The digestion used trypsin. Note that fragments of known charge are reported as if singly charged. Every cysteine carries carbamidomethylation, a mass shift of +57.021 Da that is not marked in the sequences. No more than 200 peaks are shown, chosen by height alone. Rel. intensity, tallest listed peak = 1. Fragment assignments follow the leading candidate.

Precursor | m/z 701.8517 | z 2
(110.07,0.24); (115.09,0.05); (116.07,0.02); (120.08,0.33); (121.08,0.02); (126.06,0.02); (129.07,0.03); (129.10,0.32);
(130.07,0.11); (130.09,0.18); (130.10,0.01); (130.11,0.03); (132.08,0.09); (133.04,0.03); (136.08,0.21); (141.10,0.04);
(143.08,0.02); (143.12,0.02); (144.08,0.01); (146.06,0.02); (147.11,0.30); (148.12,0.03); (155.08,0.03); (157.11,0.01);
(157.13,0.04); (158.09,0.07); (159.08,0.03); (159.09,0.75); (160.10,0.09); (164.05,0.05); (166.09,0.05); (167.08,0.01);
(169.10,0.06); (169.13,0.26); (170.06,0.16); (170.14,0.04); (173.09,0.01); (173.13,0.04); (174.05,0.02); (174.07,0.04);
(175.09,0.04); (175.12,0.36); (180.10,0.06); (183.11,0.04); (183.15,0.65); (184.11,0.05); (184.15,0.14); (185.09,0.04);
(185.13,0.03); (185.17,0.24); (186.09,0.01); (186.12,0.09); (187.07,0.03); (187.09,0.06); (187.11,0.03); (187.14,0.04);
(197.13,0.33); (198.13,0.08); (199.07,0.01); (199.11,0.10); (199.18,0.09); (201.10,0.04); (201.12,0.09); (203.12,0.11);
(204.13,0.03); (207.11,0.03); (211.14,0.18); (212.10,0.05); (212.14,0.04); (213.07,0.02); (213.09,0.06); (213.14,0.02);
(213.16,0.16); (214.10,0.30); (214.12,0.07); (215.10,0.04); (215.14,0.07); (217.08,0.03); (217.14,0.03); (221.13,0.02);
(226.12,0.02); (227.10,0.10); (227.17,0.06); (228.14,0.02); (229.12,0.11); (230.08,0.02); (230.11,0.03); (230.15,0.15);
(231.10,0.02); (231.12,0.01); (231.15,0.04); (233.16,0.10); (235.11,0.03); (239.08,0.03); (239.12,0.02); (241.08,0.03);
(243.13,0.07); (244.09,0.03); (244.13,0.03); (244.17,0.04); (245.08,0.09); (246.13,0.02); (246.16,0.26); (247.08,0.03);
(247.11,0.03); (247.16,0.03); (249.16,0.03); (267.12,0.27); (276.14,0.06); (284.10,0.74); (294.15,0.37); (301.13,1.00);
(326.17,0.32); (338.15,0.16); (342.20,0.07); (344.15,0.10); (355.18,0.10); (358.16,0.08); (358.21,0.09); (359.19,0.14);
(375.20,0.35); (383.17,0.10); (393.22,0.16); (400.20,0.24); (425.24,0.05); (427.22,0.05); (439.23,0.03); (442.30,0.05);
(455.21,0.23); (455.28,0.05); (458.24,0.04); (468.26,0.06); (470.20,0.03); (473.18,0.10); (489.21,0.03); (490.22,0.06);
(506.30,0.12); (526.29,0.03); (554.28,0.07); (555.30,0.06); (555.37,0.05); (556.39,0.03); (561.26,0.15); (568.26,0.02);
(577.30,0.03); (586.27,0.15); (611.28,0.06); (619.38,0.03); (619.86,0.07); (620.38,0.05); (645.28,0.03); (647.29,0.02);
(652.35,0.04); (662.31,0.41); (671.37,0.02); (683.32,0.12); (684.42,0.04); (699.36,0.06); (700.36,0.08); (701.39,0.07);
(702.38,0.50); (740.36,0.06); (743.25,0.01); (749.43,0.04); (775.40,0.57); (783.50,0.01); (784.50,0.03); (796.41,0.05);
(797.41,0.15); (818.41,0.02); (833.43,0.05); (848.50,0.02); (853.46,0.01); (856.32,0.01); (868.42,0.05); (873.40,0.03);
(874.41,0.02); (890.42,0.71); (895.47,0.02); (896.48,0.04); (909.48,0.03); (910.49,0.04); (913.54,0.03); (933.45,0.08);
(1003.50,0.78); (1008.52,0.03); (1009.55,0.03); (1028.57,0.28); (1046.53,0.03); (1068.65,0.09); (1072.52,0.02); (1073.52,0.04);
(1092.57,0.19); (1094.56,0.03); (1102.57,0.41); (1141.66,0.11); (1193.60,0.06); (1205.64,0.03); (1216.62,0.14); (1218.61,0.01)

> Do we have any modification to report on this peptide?
None.

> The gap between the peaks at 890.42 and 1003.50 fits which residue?
Measured gap 113.08 versus residue mass 113.08: a match to leucine or isoleucine (L/I).

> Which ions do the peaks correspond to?
175.12: y1, 246.16: y2, 375.20: y3, 490.22: y4, 561.26: y5, 662.31: y6, 775.40: y7, 890.42: y8, 1003.50: y9, 1102.57: y10, 1216.62: y11, 301.13: b2, 400.20: b3, 157.11: y1-H2O, 158.09: y1-NH3, 645.28: y6-NH3, 873.40: y8-NH3, 284.10: b2-NH3, 383.17: b3-NH3, 611.28: b5-NH3, 895.47: b8-H2O, 155.08: int. TA-H2O, 159.08: int. AD-CO, 173.09: int. TA, 185.17: int. VL-CO, 186.12: int. NV-CO, 187.07: int. AD, 187.14: int. IT-CO, 197.13: int. IT-H2O, 201.12: int. LD-CO, 213.16: int. VL, 214.12: int. NV, 215.14: int. IT, 217.08: int. DE-CO, 229.12: int. LD, 245.08: int. DE, 342.20: int. LDI, 159.09: immonium W, 160.10: immonium W iso1, 198.13: int. IT-H2O iso1, 247.16: y2 iso1

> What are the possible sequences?
  WNVLDITADEAR (near certain)

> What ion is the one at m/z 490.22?
The m/z 490.22 peak is y4, meaning the last 4 residues (DEAR), charge 1+.

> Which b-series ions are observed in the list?
b2 and b3.

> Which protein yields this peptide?
Tyrosine-protein kinase receptor (LOC118270523, A0A9R0DWM3, Spodoptera frugiperda), residues 571 to 582 (shared; other genes: 1).

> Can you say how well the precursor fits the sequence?
The m/z should be 701.8517 in theory, so the error is 0.0 ppm.